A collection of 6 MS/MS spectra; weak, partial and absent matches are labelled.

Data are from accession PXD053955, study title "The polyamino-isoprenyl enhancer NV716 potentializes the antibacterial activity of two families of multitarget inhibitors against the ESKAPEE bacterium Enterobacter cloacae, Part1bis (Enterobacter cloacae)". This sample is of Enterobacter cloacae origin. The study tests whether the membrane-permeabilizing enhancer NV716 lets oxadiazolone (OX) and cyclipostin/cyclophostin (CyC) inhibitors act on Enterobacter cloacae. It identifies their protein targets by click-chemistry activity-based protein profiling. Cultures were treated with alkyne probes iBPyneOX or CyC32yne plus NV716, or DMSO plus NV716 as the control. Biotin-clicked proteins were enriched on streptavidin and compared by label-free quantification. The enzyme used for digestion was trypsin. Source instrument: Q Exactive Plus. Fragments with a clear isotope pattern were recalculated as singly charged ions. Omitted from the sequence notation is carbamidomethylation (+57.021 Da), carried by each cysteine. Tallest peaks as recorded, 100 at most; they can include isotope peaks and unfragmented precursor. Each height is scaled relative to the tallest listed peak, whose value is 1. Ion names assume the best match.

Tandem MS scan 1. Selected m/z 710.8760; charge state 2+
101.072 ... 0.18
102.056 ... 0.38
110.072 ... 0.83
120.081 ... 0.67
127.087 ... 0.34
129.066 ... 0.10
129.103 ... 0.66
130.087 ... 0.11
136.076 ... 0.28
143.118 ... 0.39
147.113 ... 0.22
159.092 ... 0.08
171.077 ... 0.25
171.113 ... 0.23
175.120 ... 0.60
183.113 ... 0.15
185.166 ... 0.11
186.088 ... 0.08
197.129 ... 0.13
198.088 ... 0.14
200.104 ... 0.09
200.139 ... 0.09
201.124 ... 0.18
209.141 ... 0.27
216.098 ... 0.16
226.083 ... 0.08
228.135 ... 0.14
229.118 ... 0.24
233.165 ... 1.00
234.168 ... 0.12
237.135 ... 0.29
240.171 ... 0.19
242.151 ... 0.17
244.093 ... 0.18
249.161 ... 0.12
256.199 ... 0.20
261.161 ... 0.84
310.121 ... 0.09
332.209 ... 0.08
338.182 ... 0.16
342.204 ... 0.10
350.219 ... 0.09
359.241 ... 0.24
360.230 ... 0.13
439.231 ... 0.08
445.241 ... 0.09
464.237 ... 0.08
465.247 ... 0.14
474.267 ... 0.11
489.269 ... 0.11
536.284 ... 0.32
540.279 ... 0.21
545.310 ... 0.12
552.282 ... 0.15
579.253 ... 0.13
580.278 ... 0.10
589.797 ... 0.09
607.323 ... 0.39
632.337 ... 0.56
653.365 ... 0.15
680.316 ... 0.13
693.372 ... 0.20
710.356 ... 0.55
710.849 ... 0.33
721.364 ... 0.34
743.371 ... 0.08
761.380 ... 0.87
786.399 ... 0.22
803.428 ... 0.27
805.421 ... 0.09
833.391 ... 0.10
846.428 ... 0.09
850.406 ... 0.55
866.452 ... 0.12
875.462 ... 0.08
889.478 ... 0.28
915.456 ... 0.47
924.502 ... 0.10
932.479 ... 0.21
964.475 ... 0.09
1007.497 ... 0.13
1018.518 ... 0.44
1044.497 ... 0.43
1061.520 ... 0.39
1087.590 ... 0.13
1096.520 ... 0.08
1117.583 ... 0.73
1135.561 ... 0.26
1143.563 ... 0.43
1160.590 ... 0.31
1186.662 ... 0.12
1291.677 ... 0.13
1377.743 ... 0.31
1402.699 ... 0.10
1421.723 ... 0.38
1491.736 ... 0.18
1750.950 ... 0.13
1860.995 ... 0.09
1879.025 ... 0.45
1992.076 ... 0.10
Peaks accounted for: 102.056 immonium E; 120.081 immonium F; 175.120 y1; 233.165 a2; 234.168 a2 M+1; 261.161 b2; 342.204 IVE internal; 359.241 y3; 360.230 b3; 465.247 b8-H2O²⁺; 474.267 y4; 489.269 b4; 545.310 y5; 632.337 y6; 743.371 y7-H2O; 761.380 y7; 915.456 y8-NH3; 932.479 y8; 1044.497 b9-H2O; 1061.520 y9; 1143.563 y10-NH3; 1160.590 y10
Proposed peptides:
1) FIVEK(+43.01)ESADALR, very likely
Backbone bonds with an ion: 9 of 11
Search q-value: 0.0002

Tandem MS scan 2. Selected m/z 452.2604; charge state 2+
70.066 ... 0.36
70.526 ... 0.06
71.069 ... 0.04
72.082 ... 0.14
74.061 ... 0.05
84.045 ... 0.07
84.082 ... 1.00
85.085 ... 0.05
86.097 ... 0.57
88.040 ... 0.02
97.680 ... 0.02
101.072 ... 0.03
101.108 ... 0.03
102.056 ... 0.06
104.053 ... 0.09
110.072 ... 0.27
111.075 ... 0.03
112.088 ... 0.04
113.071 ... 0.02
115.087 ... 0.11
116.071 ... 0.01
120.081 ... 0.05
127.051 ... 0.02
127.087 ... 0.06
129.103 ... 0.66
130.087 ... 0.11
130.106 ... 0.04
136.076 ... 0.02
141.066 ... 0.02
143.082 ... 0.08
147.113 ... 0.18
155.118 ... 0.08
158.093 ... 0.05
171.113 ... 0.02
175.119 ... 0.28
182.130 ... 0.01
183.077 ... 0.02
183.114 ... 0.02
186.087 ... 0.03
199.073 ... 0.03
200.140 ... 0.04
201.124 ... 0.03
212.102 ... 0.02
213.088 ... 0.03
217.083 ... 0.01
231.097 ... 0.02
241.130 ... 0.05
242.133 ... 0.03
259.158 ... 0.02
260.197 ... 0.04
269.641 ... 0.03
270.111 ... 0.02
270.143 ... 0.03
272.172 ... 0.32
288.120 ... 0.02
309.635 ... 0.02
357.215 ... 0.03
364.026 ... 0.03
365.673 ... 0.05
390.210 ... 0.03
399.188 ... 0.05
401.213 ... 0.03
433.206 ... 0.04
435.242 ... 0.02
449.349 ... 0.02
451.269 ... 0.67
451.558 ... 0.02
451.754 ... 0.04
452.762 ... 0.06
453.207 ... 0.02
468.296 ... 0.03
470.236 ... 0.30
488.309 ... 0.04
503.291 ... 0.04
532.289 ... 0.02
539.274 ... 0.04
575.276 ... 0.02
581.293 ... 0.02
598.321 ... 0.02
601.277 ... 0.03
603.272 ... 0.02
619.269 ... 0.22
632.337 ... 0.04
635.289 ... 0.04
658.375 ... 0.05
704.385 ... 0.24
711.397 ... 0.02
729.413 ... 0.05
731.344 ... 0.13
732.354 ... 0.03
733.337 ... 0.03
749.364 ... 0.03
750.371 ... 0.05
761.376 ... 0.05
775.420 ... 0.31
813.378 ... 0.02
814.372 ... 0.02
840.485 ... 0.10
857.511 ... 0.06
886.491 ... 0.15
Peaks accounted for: 84.045 immonium E-H2O; 84.082 immonium K-NH3; 85.085 immonium K-NH3 M+1; 86.097 immonium L/I; 101.108 a1; 102.056 immonium E; 129.103 y1-H2O; 130.087 y1-NH3; 130.106 y1-H2O M+1; 147.113 y1; 182.130 b2-H2O; 183.114 b2-NH3; 200.140 b2; 260.197 y2; 270.111 ASE-H2O internal; 270.143 b3-NH3; 288.120 ASE internal; 357.215 y3-H2O; 399.188 b4-NH3; 488.309 y4; 704.385 y6; 775.420 y7
Proposed peptides:
1) KASEIS(+27.99)IK, very likely
Backbone bonds with an ion: 5 of 7
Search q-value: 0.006

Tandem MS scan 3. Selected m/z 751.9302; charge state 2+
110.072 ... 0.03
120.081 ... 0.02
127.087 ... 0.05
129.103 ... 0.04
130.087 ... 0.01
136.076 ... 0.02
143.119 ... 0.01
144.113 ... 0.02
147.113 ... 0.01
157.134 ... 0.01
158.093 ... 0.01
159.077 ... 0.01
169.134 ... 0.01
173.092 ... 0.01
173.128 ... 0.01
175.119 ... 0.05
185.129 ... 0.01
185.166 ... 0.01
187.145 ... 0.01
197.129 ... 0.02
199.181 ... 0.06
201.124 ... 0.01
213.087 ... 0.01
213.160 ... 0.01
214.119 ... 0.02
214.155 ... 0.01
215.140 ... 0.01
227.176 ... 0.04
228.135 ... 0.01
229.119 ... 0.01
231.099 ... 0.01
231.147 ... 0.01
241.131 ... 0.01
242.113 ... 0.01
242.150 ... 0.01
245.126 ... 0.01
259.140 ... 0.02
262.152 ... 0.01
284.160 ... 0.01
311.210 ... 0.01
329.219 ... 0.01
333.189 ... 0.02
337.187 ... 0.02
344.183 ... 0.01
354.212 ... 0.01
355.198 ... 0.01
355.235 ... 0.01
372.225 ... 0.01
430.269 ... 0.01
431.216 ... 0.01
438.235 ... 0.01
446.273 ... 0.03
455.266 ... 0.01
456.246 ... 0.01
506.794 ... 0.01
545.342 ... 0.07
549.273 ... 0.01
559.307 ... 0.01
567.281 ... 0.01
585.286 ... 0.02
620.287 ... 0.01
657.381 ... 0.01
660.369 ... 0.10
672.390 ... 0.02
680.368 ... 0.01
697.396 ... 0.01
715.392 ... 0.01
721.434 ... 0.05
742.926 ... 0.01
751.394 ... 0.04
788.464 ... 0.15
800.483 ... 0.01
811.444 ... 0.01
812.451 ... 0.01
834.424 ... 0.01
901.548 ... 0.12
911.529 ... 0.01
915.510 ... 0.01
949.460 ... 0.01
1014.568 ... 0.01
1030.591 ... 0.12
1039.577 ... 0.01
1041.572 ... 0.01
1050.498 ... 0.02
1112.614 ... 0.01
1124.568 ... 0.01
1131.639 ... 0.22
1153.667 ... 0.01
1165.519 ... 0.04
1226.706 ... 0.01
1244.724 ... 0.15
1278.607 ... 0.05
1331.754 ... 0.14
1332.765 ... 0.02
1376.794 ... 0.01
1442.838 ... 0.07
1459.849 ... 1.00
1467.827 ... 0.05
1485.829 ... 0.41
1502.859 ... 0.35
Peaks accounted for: 144.113 a1; 158.093 y1-NH3; 175.119 y1; 231.147 a2; 241.131 b2-H2O; 242.113 b2-NH3; 245.126 y2-NH3; 259.140 b2; 262.152 y2; 333.189 y3; 344.183 LTE internal; 354.212 b3-H2O; 355.198 b3-NH3; 372.225 b3; 431.216 SLTE internal; 446.273 y4; 455.266 b4-H2O; 456.246 b4-NH3; 506.794 y9-H2O²⁺; 545.342 y5; 585.286 b5-NH3; 657.381 y12-H2O²⁺; 660.369 y6; 697.396 b6-H2O; 742.926 prec-H2O²⁺; 788.464 y7; 901.548 y8; 1030.591 y9; 1039.577 b9-H2O; 1131.639 y10; 1226.706 y11-H2O; 1244.724 y11; 1331.754 y12; 1332.765 y12 M+1; 1502.859 prec
Proposed peptides:
1) (+43.01)-KSLTEIKDVLASR, toss-up
2) K(+43.01)SLTEIKDVLASR, long shot

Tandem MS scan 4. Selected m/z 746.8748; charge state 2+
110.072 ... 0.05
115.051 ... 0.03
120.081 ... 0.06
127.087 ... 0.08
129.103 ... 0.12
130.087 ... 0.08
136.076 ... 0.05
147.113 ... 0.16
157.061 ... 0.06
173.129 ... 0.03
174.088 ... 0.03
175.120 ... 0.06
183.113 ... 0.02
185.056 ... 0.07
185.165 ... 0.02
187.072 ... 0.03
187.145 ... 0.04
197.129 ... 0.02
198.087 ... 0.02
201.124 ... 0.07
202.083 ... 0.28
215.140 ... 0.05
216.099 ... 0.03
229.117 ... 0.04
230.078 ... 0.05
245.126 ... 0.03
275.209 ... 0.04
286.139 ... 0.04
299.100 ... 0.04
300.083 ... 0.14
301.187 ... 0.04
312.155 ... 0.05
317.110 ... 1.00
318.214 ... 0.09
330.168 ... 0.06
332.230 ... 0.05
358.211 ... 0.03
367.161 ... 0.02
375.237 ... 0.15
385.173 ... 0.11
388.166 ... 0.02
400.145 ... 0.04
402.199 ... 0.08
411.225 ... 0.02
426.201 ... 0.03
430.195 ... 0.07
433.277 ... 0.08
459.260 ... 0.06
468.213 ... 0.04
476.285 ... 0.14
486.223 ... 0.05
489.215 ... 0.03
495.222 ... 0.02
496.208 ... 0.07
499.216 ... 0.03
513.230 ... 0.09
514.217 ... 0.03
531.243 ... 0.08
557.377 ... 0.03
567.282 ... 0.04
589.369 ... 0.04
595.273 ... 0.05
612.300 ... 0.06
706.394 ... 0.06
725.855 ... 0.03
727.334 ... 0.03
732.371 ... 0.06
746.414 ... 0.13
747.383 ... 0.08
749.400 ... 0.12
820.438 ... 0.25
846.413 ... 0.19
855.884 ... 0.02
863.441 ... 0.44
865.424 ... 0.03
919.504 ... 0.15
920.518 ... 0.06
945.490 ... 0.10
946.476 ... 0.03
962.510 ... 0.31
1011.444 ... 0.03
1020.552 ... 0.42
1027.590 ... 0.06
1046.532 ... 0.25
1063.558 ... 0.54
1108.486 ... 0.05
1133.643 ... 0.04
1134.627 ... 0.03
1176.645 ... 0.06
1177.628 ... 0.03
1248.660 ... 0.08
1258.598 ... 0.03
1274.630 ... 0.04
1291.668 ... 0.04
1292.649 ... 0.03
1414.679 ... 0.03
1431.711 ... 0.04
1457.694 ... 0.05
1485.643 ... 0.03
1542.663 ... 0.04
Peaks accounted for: 129.103 y1-H2O; 130.087 y1-NH3; 147.113 y1; 173.129 TV-CO internal; 174.088 a2; 183.113 TV-H2O internal; 185.056 b2-NH3; 187.145 LT-CO internal; 197.129 LT-H2O internal; 201.124 TV internal; 202.083 b2; 215.140 LT internal; 229.117 DL internal; 230.078 ND internal; 299.100 b3-H2O; 300.083 b3-NH3; 301.187 y2-NH3; 312.155 DLT-H2O internal; 317.110 b3; 318.214 y2; 330.168 DLT internal; 358.211 y3-NH3; 375.237 y3; 388.166 NCL internal; 402.199 a4; 430.195 b4; 459.260 y4-NH3; 476.285 y4; 489.215 NCLT internal; 513.230 b5-H2O; 514.217 b5-NH3; 531.243 b5; 589.369 y5; 612.300 b6-H2O; 727.334 b7-NH3; 732.371 y6-NH3; 749.400 y6; 846.413 y7-NH3; 863.441 y7; 945.490 y8-NH3; 962.510 y8; 1046.532 y9-NH3; 1063.558 y9; 1176.645 y10; 1291.668 y11
Proposed peptides:
1) SNDLTVNCLTGK(+43.01)K, very likely
Backbone bonds with an ion: 11 of 12
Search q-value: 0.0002

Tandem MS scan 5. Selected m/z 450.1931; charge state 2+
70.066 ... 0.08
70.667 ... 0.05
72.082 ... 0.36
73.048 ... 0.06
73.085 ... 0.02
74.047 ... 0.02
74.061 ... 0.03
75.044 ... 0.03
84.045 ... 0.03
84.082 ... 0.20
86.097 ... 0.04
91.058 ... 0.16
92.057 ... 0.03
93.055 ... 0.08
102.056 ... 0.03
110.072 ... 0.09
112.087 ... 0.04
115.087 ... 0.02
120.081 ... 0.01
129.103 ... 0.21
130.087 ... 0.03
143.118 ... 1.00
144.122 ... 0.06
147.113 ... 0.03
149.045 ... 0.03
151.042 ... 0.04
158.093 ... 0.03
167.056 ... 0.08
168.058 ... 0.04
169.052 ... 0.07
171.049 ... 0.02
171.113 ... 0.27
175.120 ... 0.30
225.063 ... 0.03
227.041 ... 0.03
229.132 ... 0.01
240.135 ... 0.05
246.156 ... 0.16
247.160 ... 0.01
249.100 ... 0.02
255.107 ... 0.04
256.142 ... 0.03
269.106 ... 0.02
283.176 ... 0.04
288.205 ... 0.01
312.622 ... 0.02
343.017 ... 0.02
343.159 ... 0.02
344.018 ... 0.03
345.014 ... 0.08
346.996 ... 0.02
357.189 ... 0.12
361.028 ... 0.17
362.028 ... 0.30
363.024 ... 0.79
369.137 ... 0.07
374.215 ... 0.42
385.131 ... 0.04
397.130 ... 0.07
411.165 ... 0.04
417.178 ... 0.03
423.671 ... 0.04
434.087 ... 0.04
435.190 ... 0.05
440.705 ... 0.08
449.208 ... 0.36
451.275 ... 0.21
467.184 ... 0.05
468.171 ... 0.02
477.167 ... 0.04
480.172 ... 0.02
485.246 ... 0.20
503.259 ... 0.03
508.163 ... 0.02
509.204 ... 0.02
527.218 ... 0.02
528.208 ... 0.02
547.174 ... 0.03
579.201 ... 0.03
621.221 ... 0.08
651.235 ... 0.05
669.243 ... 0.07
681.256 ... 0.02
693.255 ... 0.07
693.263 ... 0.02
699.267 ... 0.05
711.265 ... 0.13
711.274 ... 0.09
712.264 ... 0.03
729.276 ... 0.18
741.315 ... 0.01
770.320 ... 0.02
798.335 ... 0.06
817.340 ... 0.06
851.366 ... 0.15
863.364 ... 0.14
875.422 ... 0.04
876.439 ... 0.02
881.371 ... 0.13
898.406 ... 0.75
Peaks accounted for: 72.082 immonium V; 73.085 immonium V M+1; 84.045 immonium E-H2O; 102.056 immonium E; 112.087 immonium R-NH3; 143.118 a2; 144.122 a2 M+1; 158.093 y1-NH3; 171.113 b2; 175.120 y1; 229.132 y2-NH3; 240.135 b3-H2O; 246.156 y2; 247.160 y2 M+1; 312.622 y5-H2O²⁺; 357.189 y3-NH3; 369.137 a4; 374.215 y3; 397.130 b4; 485.246 y4-H2O; 503.259 y4; 508.163 b5-H2O; 711.265 y6-H2O; 712.264 y6-H2O M+1; 729.276 y6
Proposed peptides:
1) AVSDEQAR with an aluminium ion in place of three protons (+23.958 Da); the site is not settled, very likely

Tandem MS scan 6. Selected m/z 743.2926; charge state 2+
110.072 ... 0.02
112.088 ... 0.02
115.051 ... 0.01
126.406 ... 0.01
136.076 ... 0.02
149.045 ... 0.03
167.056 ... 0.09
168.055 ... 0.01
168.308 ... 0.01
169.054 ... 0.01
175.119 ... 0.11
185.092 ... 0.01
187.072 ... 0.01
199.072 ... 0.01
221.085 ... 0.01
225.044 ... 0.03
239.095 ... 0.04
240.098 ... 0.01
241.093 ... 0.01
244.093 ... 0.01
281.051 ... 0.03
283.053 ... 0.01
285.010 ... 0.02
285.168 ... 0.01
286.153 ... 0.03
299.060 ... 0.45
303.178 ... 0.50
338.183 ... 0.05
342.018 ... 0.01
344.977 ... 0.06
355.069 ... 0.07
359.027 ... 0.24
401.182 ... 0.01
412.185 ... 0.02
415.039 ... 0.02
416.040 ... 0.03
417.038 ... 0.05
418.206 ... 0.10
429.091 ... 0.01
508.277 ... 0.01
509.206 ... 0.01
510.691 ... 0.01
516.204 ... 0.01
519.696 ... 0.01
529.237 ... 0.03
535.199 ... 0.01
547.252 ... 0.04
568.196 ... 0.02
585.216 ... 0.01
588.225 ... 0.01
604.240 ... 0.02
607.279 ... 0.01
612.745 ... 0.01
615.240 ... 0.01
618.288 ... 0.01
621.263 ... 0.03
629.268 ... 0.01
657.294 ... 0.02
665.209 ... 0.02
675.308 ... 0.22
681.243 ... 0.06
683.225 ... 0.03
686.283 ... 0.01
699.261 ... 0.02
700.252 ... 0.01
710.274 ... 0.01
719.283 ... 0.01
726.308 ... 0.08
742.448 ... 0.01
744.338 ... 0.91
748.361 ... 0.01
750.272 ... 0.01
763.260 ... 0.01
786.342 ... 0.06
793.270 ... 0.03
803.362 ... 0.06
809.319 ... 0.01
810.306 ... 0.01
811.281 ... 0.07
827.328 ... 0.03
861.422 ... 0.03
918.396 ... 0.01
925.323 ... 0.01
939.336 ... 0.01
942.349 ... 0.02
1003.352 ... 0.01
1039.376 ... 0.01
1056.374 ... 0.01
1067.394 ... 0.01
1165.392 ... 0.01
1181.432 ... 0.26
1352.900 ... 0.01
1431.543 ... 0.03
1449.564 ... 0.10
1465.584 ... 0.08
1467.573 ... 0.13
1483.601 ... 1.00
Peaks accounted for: 112.088 immonium R-NH3; 115.051 b2; 175.119 y1; 244.093 b3; 285.168 y2-H2O; 286.153 y2-NH3; 303.178 y2; 401.182 y3-NH3; 412.185 b5-H2O; 418.206 y3; 519.696 y9-H2O²⁺; 529.237 y4-H2O; 547.252 y4; 612.745 y11-H2O²⁺; 618.288 y5; 657.294 y6-H2O; 665.209 b7-H2O; 675.308 y6; 683.225 b7; 686.283 y12²⁺; 786.342 y7-NH3; 793.270 b8-H2O; 803.362 y7; 811.281 b8; 925.323 y8-NH3; 939.336 b10; 942.349 y8; 1039.376 y9-NH3; 1056.374 y9; 1165.392 b12-H2O
Proposed peptides:
1) GGESVNDQGAEDQR, carrying an aluminium ion in place of three protons (+23.958 Da) at an undetermined site, very likely